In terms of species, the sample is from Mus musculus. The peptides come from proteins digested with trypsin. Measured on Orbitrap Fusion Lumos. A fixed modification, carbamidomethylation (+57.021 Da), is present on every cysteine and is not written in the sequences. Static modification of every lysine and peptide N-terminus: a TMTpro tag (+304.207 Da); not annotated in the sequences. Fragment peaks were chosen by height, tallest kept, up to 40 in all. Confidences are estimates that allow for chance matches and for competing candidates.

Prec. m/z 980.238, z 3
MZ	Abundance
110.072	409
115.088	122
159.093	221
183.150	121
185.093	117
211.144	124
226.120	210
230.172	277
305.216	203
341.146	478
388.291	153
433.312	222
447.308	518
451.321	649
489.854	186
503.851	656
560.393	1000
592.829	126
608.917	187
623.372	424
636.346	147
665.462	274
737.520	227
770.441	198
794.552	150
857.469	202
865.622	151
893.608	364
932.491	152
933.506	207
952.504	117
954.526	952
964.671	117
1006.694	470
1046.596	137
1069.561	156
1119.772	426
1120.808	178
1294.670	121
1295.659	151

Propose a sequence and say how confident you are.
* KGVILPIWEPQDPSFGDK (99%)

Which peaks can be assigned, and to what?
451.321 -> y1 +K; 623.372 -> y3 +GD; 770.441 -> y4 +F; 857.469 -> y5 +S; 954.526 -> y6 +P; 1069.561 -> y7 +D; 1294.670 -> y9 +PQ; 737.520 -> b1 +K; 893.608 -> b3 +GV; 447.308 -> b3(2+); 1006.694 -> b4 +I; 503.851 -> b4(2+); 1119.772 -> b5 +L; 560.393 -> b5(2+); 608.917 -> b6(2+) +P; 665.462 -> b7(2+) +I; 433.312 -> y1-H2O; 865.622 -> a3; 183.150 -> int. LP-CO; 185.093 -> int. PS; 211.144 -> int. LP; 226.120 -> int. PQ; 341.146 -> int. PQD; 159.093 -> W immonium; 305.216 -> whole tag

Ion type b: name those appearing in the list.
b1, b3, b4, b5, b6 and b7.

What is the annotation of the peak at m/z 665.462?
The annotation at m/z 665.462 is b7(2+), which stands for the first 7 residues (KGVILPI), charge 2+.

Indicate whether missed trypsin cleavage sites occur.
Total missed: 1 (after K1).

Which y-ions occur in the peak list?
y1, y3, y4, y5, y6, y7 and y9.